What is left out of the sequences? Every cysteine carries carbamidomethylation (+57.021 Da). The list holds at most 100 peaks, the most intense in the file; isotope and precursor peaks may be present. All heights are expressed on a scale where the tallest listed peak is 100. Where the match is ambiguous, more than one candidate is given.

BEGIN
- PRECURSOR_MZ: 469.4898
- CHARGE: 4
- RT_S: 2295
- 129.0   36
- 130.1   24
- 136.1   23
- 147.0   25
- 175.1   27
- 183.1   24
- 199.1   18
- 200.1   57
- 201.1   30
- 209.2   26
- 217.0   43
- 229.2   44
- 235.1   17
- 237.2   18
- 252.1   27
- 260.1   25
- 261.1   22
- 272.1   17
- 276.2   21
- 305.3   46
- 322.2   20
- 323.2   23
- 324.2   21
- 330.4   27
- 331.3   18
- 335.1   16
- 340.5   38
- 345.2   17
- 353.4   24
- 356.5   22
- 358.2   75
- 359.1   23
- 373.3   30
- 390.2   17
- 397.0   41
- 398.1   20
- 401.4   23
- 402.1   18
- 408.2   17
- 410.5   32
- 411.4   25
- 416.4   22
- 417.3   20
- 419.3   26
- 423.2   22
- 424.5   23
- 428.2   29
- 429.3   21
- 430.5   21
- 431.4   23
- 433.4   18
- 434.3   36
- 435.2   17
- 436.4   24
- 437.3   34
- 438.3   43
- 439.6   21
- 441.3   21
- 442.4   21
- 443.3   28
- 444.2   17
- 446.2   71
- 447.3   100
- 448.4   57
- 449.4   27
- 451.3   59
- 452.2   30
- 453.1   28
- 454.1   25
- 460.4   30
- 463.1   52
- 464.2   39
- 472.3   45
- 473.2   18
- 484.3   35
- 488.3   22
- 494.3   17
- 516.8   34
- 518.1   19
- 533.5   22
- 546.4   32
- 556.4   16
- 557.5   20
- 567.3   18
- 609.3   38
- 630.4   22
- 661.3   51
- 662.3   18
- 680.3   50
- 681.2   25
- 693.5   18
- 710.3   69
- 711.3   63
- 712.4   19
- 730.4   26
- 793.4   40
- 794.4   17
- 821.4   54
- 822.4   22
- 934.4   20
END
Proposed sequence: QVVHVDCIMLAHNPGGK
Certainty: confident
Monoisotopic mass: 1873.9291 Da
Backbone bonds with an ion: 9 of 16
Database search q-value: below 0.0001
Peak annotations: y1+ 147.0; y3+ 261.1; y4+ 358.2; y5+ 472.3; y6+ 609.3; y6++ 305.3; y7+ 680.3; y8+ 793.4; y8++ 397.0; y9++ 463.1; y12+++ 438.3; b4-H2O+ 446.2; b7-NH3+ 821.4; a2+ 200.1; y4+ iso1 359.1; y5+ iso1 473.2; y7+ iso1 681.2; y8+ iso1 794.4; b7-NH3+ iso1 822.4

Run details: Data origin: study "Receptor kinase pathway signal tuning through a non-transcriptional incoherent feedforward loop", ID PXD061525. The sample analysed here came from Arabidopsis thaliana. Anti-GFP immunoprecipitation of MAKR5-GFP, SDS-PAGE, in-gel trypsin digestion (5 lane slices for shotgun, or MAKR5 band for phospho analysis); nano-LC C18 on an Orbitrap Fusion, DDA top speed, HCD, ion-trap MS2. Experimental condition: treatment: CLE45 peptide; material: roots; dose: 20 nM; time: 3 h treatment; extract: anti-GFP immunoprecipitate, gel lane 15-250 kDa. Protein digestion was performed with trypsin. Recorded on Orbitrap Fusion. Low-resolution MS/MS; allow 0.5 m/z on fragment masses.